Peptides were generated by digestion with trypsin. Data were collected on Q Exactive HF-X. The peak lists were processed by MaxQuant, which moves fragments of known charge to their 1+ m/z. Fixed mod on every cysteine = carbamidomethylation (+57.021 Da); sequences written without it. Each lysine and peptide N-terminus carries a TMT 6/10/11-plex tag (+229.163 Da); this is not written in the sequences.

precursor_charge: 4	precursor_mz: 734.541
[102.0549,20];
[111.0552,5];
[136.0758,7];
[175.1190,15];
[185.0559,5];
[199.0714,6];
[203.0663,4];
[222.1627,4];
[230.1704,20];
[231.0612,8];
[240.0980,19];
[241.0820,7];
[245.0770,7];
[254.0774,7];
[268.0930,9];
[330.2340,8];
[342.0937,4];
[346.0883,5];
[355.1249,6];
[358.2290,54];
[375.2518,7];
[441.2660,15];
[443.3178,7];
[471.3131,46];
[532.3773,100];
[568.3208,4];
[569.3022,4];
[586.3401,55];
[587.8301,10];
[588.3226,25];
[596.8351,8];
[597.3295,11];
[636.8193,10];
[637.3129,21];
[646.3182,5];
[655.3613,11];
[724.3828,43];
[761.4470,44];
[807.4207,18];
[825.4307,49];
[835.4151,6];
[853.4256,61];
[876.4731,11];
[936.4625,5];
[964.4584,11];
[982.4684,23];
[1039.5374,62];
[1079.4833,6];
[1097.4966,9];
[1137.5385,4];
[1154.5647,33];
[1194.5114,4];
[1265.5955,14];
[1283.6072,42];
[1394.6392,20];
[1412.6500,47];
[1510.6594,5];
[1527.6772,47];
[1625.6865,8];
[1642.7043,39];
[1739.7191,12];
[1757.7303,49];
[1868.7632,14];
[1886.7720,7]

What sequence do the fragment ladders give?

The precursor's neutral mass is 2934.135 Da, given m/z 734.541 and charge 4+.

y ladder, read from the C-terminal end, beginning with water plus a proton (19.018):
y1 175.1190: +156.1012 = R
y2 532.3773: +357.2583 = K(+229.16)
y4 761.4470: +229.0697 = possibly D + N
y5 876.4731: +115.0261 = D
y6 1039.5374: +163.0643 = Y
y7 1154.5647: +115.0273 = D
y8 1283.6072: +129.0425 = E
y9 1412.6500: +129.0428 = E
y10 1527.6772: +115.0272 = D
y11 1642.7043: +115.0271 = D
y12 1757.7303: +115.0260 = D
y13 1886.7720: +129.0417 = E
Final y -> MH+: 1048.37 = a gap of unknown composition

The b-ion series, read from the N-terminus, with a start of 1.007 (one proton):
b1 358.2290: +357.2217 = Q with the terminal +229.16
b2 471.3131: +113.0841 = L/I
b3 586.3401: +115.0270 = D

From b 586.3401, y 1886.7720 and the neutral mass: 463.04 = a gap of unknown composition

Result: QLD<463.04>EDDDEEDYD<229.0697>KR, incomplete where a mass is shown. Any L could be I.

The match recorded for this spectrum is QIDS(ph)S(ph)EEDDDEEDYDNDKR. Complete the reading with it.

463.04 Da is S(ph)S(ph)E, whose residues add up to 463.039.
229.0697 Da is ND, whose residues add up to 229.070.
Peptide mass: 2934.137 Da (calculated).

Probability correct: 99%
Interpreted peaks: imm(E) at 102.0549, imm(Y) at 136.0758, y_1 at 175.1190, int(DD-CO) at 203.0663, intact tag at 230.1704, int(DD) at 231.0612, int(ED) at 245.0770, a_1 at 330.2340, int(DDD) at 346.0883, b_1 at 358.2290, a_2 at 443.3178, b_2 at 471.3131, y_2 at 532.3773, b_3 at 586.3401, b_4-H3PO4 at 655.3613, y_4 at 761.4470, y_5 at 876.4731, y_6 at 1039.5374, y_7-NH3 at 1137.5385, y_7 at 1154.5647, y_8-H2O at 1265.5955, y_8 at 1283.6072, y_9-H2O at 1394.6392, y_9 at 1412.6500, y_10-NH3 at 1510.6594, y_10 at 1527.6772, y_11-NH3 at 1625.6865, y_11 at 1642.7043, y_12-H2O at 1739.7191, y_12 at 1757.7303, y_13-H2O at 1868.7632, y_13 at 1886.7720